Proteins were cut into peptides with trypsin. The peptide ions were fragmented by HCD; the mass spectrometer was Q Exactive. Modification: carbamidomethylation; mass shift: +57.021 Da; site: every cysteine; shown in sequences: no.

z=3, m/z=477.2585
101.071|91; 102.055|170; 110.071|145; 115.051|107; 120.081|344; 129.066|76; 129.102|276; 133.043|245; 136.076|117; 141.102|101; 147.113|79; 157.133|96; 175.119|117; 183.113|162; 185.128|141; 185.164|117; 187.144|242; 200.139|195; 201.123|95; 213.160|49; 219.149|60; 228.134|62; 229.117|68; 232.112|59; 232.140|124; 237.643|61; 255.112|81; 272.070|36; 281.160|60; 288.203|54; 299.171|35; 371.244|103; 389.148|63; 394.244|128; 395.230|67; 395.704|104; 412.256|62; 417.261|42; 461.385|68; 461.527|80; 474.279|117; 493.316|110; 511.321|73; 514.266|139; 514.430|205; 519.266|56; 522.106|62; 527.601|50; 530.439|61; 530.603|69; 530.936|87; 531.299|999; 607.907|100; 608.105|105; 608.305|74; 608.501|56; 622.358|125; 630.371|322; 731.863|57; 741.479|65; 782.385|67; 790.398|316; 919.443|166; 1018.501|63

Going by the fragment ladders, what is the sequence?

Precursor (3+) at m/z 477.2585: neutral mass 1428.754 Da.

Stepping through the y ions from the C-terminus, beginning from water plus a proton (19.018):
y1 175.119: +156.101 = R
y2 232.140: +57.021 = G
y? 474.279: +242.139 = a gap that fits E + L/I, or K + N (order open)
y? 531.299: +57.020 = G
y? 630.371: +99.072 = V
y? 790.398: +160.027 = C(+57.02)
y? 919.443: +129.045 = E
y? 1018.501: +99.058 = V
Intact peptide (MH+) less the final y ion: 411.26 = a stretch that the mass alone does not identify

b fragments, read from the N-terminus, starting with one proton (1.007):
b2 228.134: +227.127 = a gap that fits A + R, or L/I + N, or Q + V (order open)
b3 299.171: +71.037 = A
b4 412.256: +113.085 = L/I
b5 511.321: +99.065 = V

Result: [227.127 Da]ALVECVG[242.139 Da]GR, incomplete where a mass is shown. Leu and Ile weigh the same, so both are written L.

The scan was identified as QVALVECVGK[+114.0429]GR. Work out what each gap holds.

The gap of 227.127 is QV, calculated 227.127.
The gap of 242.139 is K[+114.0429], calculated 242.138.
Calculated mass 1428.751 Da; observed 1428.754 Da.

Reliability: high
Fragment annotation: 531.299 -> y4, 630.371 -> y5, 790.398 -> y6, 133.043 -> imm(C(cam)), 200.139 -> a2, 102.055 -> imm(E), 919.443 -> y7, 185.128 -> internal AL, 394.244 -> b4-H2O, 622.358 -> b6-H2O, 232.140 -> y2, 185.164 -> internal LV-CO, 175.119 -> y1, 474.279 -> y3, 493.316 -> b5-H2O, 395.704 -> y6(2+), 157.133 -> internal AL-CO, 201.123 -> internal VE-CO, 101.071 -> a1, 511.321 -> b5, 229.117 -> internal VE, 395.230 -> b4-NH3, 782.385 -> b7-H2O, 1018.501 -> y8, 389.148 -> internal VEC, 228.134 -> b2, 412.256 -> b4, 237.643 -> y3(2+), 281.160 -> b3-H2O, 213.160 -> internal LV, 299.171 -> b3